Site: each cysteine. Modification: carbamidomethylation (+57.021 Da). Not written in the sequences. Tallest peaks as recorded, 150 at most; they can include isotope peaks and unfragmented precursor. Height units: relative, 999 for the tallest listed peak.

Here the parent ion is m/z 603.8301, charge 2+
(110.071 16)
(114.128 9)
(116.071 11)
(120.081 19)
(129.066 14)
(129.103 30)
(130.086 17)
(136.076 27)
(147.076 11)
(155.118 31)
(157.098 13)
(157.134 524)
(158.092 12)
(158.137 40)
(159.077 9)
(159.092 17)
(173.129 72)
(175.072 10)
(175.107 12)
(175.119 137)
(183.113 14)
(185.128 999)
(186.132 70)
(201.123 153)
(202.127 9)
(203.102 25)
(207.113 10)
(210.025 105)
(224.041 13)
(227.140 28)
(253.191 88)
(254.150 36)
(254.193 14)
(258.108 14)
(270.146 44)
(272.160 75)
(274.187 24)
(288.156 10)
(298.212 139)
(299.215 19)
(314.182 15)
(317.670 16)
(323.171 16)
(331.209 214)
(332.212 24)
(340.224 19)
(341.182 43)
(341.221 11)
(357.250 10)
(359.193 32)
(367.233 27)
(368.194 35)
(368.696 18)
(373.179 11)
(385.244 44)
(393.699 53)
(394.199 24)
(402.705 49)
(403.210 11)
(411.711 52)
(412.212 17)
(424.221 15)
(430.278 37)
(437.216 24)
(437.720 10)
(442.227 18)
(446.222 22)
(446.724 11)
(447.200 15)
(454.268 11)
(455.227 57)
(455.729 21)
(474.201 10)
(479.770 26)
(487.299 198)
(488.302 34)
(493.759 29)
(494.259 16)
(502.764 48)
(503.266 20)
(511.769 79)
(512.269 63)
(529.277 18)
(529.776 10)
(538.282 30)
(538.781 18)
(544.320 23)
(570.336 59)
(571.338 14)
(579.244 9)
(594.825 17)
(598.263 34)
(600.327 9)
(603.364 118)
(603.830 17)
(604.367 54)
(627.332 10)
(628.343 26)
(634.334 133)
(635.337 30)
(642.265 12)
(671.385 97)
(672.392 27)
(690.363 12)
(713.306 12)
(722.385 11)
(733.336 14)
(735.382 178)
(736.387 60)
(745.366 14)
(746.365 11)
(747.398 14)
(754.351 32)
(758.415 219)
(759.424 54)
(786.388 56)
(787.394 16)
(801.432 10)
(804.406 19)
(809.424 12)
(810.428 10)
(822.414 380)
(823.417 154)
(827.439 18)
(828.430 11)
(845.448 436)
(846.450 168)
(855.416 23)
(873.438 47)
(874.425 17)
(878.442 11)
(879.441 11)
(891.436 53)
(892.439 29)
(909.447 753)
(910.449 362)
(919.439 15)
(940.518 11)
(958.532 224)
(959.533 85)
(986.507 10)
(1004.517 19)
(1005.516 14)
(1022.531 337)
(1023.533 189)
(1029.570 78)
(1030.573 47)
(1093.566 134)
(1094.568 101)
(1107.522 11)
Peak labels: 175.119 [y1], 274.187 [y2], 331.209 [y3], 430.278 [y4], 487.299 [y5], 634.334 [y6], 317.670 [y6(2+)], 735.382 [y7], 368.194 [y7(2+)], 822.414 [y8], 411.711 [y8(2+)], 909.447 [y9], 455.227 [y9(2+)], 1022.531 [y10], 511.769 [y10(2+)], 1093.566 [y11], 185.128 [b2], 298.212 [b3], 385.244 [b4], 158.092 [y1-NH3], 314.182 [y3-NH3], 570.336 [y6-CH4SO], 671.385 [y7-CH4SO], 359.193 [y7-H2O(2+)], 758.415 [y8-CH4SO], 804.406 [y8-H2O], 402.705 [y8-H2O(2+)], 845.448 [y9-CH4SO], 891.436 [y9-H2O], 446.222 [y9-H2O(2+)], 958.532 [y10-CH4SO], 1004.517 [y10-H2O], 479.770 [y10-CH4SO(2+)], 502.764 [y10-H2O(2+)], 1029.570 [y11-CH4SO], 538.282 [y11-H2O(2+)], 367.233 [b4-H2O], 454.268 [b5-H2O], 157.134 [a2], 357.250 [a4], 594.825 [precursor-H2O(2+)], 603.830 [precursor(2+)], 129.103 [int(GV-CO)], 147.076 [int(SS-CO)], 157.098 [int(GV)], 173.129 [int(LS-CO)], 175.072 [int(SS)], 183.113 [int(LS-H2O)], 201.123 [int(LS)], 254.150 [int(ALS-H2O)], 270.146 [int(LSS-H2O)], 272.160 [int(ALS)], 288.156 [int(LSS)], 158.137 [a2 iso1], 186.132 [b2 iso1], 202.127 [int(LS) iso1], 299.215 [b3 iso1], 332.212 [y3 iso1], 368.696 [y7(2+) iso1], 403.210 [y8-H2O(2+) iso1], 412.212 [y8(2+) iso1], 446.724 [y9-H2O(2+) iso1], 455.729 [y9(2+) iso1], 488.302 [y5 iso1], 503.266 [y10-H2O(2+) iso1], 512.269 [y10(2+) iso1], 538.781 [y11-H2O(2+) iso1], 571.338 [y6-CH4SO iso1], 635.337 [y6 iso1], 672.392 [y7-CH4SO iso1], 736.387 [y7 iso1], 759.424 [y8-CH4SO iso1], 823.417 [y8 iso1], 846.450 [y9-CH4SO iso1], 892.439 [y9-H2O iso1], 910.449 [y9 iso1], 959.533 [y10-CH4SO iso1], 1005.516 [y10-H2O iso1], 1023.533 [y10 iso1], 1030.573 [y11-CH4SO iso1], 1094.568 [y11 iso1]
Candidates:
1) IALSSTM(+15.99)GVGVR 99%
Mods: oxidation on M7
Chemical formula: C50H91N15O17S
Theoretical neutral mass: 1205.6438 Da
Mass error: +1.5 ppm
Explained intensity: 84%
Cleavages seen: 11 of 11
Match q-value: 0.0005
Source protein: Large ribosomal subunit protein uL1 (rplA, Q2SU16)
Species: Burkholderia thailandensis
Precursor neutral mass: 1205.646 Da

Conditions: Organisms in this study: Homo sapiens and Burkholderia thailandensis. Sample details: extract: total lysate (input); fraction: gel band 9. Proteolysis: trypsin. Acquired on Q Exactive.